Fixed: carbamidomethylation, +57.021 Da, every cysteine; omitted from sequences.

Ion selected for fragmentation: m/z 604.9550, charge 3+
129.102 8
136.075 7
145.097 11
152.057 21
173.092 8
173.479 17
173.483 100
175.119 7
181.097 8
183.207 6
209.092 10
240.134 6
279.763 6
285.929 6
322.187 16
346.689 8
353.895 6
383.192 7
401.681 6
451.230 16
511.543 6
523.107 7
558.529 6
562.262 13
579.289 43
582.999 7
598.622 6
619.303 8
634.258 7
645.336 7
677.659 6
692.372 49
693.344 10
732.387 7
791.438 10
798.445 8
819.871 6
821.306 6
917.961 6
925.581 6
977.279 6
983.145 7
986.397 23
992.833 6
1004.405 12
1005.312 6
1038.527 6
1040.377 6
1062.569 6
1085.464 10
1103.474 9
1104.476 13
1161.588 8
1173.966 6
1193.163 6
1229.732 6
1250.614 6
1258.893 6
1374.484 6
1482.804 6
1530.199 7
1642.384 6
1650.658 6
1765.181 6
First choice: EPSNSHPDGTVLQEFR
P(correct): 0.99
Mods: none | Chemical formula: C77H117N23O28 | Calculated monoisotopic mass: 1811.8438 Da | Error: -0.4 ppm | Backbone bonds with an ion: 8 of 15 | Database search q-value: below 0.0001 | Source protein: GrpE protein homolog (CGE1, Q945T1) | Protein positions: 215-230 | Measured neutral mass: 1811.843 Da | Residues whose order the peaks leave open: E1-N4, S5-H6, P7-T10
Fragment assignments: y1 at 175.119, b2-H2O at 209.092, y2 at 322.187, y5++ at 346.689, y3 at 451.230, y4-NH3 at 562.262, y4 at 579.289, b6-H2O at 634.258, y5 at 692.372, y12++ at 693.344, y6 at 791.438, b15++ at 819.871, b10-H2O at 1004.405, b11-H2O at 1103.474, y10 at 1161.588

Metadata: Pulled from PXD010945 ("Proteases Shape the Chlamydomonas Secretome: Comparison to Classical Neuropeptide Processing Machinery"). Sample from Chlamydomonas reinhardtii. Experimental condition: material: soluble secretome of mating gametes; extract: SDS-PAGE gel slice, tryptic digest. Enzymatic digestion was performed using trypsin. Fragmentation was carried out by HCD, with Orbitrap Fusion as the instrument.